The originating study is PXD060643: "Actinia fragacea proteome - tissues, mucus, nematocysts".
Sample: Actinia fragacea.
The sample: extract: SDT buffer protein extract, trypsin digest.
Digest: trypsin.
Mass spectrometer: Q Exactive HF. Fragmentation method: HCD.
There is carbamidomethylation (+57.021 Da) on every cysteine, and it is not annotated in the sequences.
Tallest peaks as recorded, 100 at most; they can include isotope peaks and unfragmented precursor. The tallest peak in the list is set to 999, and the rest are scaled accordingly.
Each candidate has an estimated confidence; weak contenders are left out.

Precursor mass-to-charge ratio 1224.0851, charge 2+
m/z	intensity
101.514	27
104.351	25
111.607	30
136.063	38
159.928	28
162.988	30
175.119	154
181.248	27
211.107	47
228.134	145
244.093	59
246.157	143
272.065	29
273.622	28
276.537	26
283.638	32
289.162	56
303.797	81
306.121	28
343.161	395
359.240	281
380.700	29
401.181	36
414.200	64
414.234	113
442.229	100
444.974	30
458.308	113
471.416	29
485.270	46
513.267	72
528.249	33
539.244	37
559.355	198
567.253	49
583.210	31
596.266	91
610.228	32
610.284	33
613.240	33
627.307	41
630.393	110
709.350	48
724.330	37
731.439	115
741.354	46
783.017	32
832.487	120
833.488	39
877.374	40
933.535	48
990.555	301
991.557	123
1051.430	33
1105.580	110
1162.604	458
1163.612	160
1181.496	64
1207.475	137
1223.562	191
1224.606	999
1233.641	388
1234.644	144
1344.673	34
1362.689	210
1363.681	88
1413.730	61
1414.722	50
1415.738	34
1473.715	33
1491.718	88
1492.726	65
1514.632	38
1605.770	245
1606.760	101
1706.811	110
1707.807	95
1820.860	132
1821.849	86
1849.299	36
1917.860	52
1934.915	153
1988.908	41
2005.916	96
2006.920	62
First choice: VQDVANNTNEEAGDGTTTATVLAR
Confidence: 99%
Lower-ranked matches: none
Mods: none
Elemental formula: C98H163N31O42
Calculated monoisotopic mass: 2446.1572 Da
Precursor error: -0.6 ppm
Bonds covered: 22 of 23
Protein: 60 kDa heat shock protein, mitochondrial-like (LOC116296731, A0A6P8HZE9)
Stretches of unproven order: V1-Q2
Marked peaks: 1162.604: y_12, 343.161: b_3, 1233.641: y_13, 990.555: y_10, 359.240: y_3, 1605.770: y_16, 1362.689: y_14, 559.355: y_5, 1163.612: y_12 M+1, 175.119: y_1, 1934.915: y_19, 228.134: b_2, 1234.644: y_13 M+1, 246.157: y_2, 1820.860: y_18, 991.557: y_10 M+1, 832.487: y_8, 731.439: y_7, 458.308: y_4, 414.234: a_4, 1105.580: y_11, 630.393: y_6, 1706.811: y_17, 1606.760: y_16 M+1, 442.229: b_4, 1707.807: y_17 M+1, 1491.718: y_15, 1363.681: y_14 M+1, 1821.849: y_18 M+1, 513.267: b_5, 1492.726: y_15 M+1, 414.200: int(QDVA), 244.093: int(QD), 1917.860: y_19-NH3, 933.535: y_9, 211.107: b_2-NH3, 485.270: a_5, 741.354: b_7, 627.307: b_6, 1988.908: y_20-NH3, 833.488: y_8 M+1, 1514.632: b_15, 724.330: b_7-NH3, 1344.673: y_14-H2O, 610.284: b_6-NH3, 1473.715: y_15-H2O